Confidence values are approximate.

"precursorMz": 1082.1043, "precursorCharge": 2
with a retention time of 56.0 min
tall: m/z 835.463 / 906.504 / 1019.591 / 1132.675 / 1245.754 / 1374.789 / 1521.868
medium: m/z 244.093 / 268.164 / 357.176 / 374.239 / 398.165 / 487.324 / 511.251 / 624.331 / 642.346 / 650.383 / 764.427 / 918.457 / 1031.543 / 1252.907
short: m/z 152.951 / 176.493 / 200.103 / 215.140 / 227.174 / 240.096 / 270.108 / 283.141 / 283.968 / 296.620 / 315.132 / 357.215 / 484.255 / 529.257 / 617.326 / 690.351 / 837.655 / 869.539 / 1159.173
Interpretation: IDQATLFELILAANYLNIK (confidence 99%)
Mods: none; Calculated monoisotopic mass: 2162.1987 Da; Precursor error: -2.2 ppm; Intensity explained: 83%; Backbone bonds with an ion: 13 of 18; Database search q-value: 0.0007; Protein: SKP1-like protein 1A (SKP1A, Q39255); Position in protein: 93-111; Observed mass: 2162.194 Da
Labelled peaks: 374.239 is y3; 487.324 is y4; 650.383 is y5; 764.427 is y6; 835.463 is y7; 906.504 is y8; 1019.591 is y9; 1132.675 is y10; 1245.754 is y11; 1374.789 is y12; 1521.868 is y13; 357.176 is b3; 529.257 is b5; 642.346 is b6; 918.457 is b8; 1031.543 is b9; 357.215 is y3-NH3; 511.251 is b5-H2O; 624.331 is b6-H2O; 200.103 is internal QA; 215.140 is internal TL; 227.174 is internal LI; 244.093 is internal DQ; 315.132 is internal DQA

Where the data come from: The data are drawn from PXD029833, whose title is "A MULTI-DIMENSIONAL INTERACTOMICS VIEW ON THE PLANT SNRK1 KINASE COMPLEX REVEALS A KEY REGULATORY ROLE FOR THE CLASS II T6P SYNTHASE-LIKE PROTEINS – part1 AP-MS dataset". Organism: Arabidopsis thaliana. The sample was digested using trypsin.